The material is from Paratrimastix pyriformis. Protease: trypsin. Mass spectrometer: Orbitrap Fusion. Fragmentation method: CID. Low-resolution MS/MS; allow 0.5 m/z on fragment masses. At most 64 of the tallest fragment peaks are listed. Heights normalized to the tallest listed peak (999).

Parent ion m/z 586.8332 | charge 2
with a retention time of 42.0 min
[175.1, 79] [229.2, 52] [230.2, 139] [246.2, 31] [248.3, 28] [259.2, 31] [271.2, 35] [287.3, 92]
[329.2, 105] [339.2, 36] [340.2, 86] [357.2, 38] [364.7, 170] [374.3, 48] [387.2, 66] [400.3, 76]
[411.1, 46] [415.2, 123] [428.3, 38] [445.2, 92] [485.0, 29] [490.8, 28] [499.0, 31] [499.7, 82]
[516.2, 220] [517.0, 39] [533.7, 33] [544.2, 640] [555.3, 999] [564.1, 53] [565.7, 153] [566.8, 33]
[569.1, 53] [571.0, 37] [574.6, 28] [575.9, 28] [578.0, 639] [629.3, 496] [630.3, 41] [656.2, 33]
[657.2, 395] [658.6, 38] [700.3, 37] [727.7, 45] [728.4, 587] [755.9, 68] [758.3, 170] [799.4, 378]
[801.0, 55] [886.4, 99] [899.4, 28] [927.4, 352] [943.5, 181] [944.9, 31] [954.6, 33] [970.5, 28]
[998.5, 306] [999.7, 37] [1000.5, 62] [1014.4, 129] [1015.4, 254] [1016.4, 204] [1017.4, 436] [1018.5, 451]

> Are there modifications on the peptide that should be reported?
Reportable modification: yes; a TMT 6/10/11-plex tag on the N-terminus.

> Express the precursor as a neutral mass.
Take the m/z, subtract 1.00728, multiply what remains by 2, and you get 1171.652 Da.

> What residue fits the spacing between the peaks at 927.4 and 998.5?
Taking the difference yields 71.1, in agreement with alanine (A), residue mass 71.0.

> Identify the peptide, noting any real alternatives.
[TMT6plex]-GQELAAQAR [0.99]

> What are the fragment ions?
175.1: y1, 246.2: y2, 374.3: y3, 445.2: y4, 629.3: y6, 758.3: y7, 886.4: y8, 287.3: b1, 415.2: b2, 544.2: b3, 657.2: b4, 728.4: b5, 799.4: b6, 927.4: b7, 998.5: b8, 387.2: a2, 899.4: a7, 516.2: y5 or a3, 578.0: p-H2O 2+, 630.3: y6 13C, 999.7: b8 13C

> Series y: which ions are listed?
y1, y2, y3, y4, y6, y7 and y8.

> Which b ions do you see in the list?
b1, b2, b3, b4, b5, b6, b7 and b8.